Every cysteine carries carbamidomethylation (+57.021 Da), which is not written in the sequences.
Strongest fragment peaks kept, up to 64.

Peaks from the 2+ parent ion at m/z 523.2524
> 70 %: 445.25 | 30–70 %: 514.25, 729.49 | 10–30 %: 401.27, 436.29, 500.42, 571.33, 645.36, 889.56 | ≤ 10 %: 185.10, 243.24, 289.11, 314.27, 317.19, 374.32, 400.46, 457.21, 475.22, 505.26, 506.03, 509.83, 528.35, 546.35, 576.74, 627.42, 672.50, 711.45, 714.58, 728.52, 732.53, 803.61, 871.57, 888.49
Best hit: GVCGTAVSER[+10.0083]
Confidence: near certain
Alternatives: -
Chemical formula: C34[13C]6H70N10[15N]4O16S; Theoretical neutral mass: 1044.4898 Da; Share of listed intensity explained: 92%; Bonds covered: 7 of 9; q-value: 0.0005; Protein match: Uncharacterized protein (NWMN_1612, A0A0H3K914); Residues: 76-85; Species: Staphylococcus aureus; Order taken from the database: G1-V2, E9-R10
Assignments: 314.27 (y2) | 401.27 (y3) | 500.42 (y4) | 571.33 (y5) | 672.50 (y6) | 729.49 (y7) | 889.56 (y8) | 445.25 (y8^2) | 317.19 (b3) | 475.22 (b5) | 546.35 (b6) | 645.36 (b7) | 732.53 (b8) | 711.45 (y7-H2O) | 436.29 (y8-H2O^2) | 457.21 (b5-H2O) | 528.35 (b6-H2O) | 627.42 (b7-H2O) | 514.25 (prec-H2O^2)

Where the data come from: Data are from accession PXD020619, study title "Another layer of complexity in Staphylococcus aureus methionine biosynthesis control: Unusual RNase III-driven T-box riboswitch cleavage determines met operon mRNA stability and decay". Taxon: Staphylococcus aureus subsp. aureus str. Newman. Experimental condition: strain: Newman; material: cells; medium: chemically defined medium without methionine; treatment: methionine addition after methionine deprivation; dose: 10 mM methionine. The protein sample was treated with trypsin for digestion. Fragments were measured at unit resolution, so match them within 0.5 m/z.